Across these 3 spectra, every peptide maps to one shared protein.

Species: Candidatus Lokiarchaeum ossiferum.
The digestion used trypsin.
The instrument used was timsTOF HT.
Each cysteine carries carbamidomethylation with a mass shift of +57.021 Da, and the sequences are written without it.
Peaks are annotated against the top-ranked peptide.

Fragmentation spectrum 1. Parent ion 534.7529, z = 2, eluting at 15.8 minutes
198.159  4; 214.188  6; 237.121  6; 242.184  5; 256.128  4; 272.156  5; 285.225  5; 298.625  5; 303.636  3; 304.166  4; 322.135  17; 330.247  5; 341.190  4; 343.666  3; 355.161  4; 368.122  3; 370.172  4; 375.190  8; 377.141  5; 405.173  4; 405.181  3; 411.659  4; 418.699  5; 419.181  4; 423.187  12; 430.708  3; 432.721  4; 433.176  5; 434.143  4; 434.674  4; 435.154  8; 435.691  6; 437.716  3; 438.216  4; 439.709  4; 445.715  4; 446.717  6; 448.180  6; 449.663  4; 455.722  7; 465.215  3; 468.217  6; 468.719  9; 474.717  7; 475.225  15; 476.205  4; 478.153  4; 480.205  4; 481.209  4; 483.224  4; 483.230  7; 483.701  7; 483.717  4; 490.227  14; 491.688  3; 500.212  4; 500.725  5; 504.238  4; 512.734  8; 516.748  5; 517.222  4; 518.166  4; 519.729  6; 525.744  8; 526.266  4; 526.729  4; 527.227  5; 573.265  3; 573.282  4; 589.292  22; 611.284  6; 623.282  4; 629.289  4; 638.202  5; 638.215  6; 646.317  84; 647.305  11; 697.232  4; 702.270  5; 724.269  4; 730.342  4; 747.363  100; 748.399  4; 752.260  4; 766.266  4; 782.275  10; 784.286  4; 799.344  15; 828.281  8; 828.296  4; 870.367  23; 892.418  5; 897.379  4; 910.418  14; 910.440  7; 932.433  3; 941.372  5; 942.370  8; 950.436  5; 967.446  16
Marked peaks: y4 490.227, y5 +V 589.292, y6 +G 646.317, y7 +T 747.363, y8 +Y 910.418, y8^2 455.722, y9 +G 967.446, b3 +TGY 322.135, b4 +T 423.187, b5 +G 480.205, y6-17 629.289, y7-17 730.342, y8-18 892.418, y8-18^2 446.717, y9-17 950.436, y9-18^2 475.225, b4-18 405.181, parent-18^2 525.744
Peptide candidates:
* TGYTGVDNNK - high, 99%

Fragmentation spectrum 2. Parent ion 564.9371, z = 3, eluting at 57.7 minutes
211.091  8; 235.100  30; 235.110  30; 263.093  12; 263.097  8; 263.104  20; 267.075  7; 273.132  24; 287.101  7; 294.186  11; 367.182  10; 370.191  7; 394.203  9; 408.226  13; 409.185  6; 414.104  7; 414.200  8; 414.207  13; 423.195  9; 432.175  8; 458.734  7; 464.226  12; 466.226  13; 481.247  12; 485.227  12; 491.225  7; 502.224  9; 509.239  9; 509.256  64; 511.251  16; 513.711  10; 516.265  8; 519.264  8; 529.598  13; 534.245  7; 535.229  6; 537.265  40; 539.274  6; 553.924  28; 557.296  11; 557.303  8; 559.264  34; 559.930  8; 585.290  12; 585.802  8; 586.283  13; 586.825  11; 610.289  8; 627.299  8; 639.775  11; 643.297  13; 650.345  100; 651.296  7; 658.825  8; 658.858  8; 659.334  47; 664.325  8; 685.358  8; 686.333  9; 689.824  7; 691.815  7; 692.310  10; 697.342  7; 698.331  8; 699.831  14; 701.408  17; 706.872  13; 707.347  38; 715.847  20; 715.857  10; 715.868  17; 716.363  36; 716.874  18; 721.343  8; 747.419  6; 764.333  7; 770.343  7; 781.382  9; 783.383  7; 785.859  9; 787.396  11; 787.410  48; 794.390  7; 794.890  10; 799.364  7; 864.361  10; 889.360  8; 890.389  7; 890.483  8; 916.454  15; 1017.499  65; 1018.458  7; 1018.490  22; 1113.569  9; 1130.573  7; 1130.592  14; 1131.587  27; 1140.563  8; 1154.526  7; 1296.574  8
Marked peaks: y2 +FK 294.186, y3 +N 408.226, y4 +E 537.265, y5 +I 650.345, y6 +H 787.410, y6^2 394.203, y7 +E 916.454, y7^2 458.734, y8 +T 1017.499, y8^2 509.256, y9 +L 1130.592, y10^2 +W 658.825, y11^2 +N 715.857, b2 +DF 263.104, b10^2 643.297, y4-18 519.264, y9-17 1113.569, y11-17^2 707.347, b7-17 889.360, b8-17^2 513.711, b11-17^2 691.815, a2 235.110, parent-17^3 559.264, EHIE internal 509.239
Peptide candidates:
* DFNWLTEHIENFK - high, 99%

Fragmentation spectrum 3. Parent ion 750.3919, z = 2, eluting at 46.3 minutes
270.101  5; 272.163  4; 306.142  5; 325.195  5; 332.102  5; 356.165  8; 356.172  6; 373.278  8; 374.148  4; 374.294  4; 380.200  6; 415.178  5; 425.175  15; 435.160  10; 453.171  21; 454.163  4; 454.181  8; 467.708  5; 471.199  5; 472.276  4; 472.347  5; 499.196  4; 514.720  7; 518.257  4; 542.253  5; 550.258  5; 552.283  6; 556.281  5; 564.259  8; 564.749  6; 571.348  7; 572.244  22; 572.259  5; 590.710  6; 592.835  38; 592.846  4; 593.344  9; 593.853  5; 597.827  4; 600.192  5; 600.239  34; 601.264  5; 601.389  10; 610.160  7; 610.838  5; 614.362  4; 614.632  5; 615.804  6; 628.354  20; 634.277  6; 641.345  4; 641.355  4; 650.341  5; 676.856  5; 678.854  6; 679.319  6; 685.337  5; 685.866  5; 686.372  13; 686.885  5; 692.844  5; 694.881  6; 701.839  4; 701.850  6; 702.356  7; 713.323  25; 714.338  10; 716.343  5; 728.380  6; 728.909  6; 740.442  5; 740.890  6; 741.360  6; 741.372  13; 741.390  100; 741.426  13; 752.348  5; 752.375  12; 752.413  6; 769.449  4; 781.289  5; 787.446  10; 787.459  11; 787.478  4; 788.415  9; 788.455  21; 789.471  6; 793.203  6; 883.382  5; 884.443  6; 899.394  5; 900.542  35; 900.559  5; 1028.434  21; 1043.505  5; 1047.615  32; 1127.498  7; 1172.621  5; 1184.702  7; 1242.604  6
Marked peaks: y3 +LLK 373.278, y4 +V 472.347, y5 +E 601.389, y7 +GE 787.459, y8 +I 900.542, y9 +F 1047.615, y10^2 +H 592.835, y11^2 +A 628.354, y12^2 +D 685.866, b4 453.171, b5 +F 600.239, b6 +I 713.323, b8 +GE 899.394, b9 +E 1028.434, b9^2 514.720, b10 +V 1127.498, b10^2 564.259, y7-18 769.449, y12-18^2 676.856, b4-18 435.160, a4 425.175, a5 572.244, parent-18^2 741.390, AHF internal 356.172, GEEV internal 415.178, DAHF internal 471.199
Peptide candidates:
* EDAHFIGEEVLLK - high, 99%

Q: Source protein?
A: aminomethyltransferase (NEF87_002430, A0ABY6HRW2).

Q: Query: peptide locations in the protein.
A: DFNWLTEHIENFK (126-138), TGYTGVDNNK (197-206), EDAHFIGEEVLLK (279-291).

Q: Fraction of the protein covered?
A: They account for 36 of the protein's 379 residues (9%).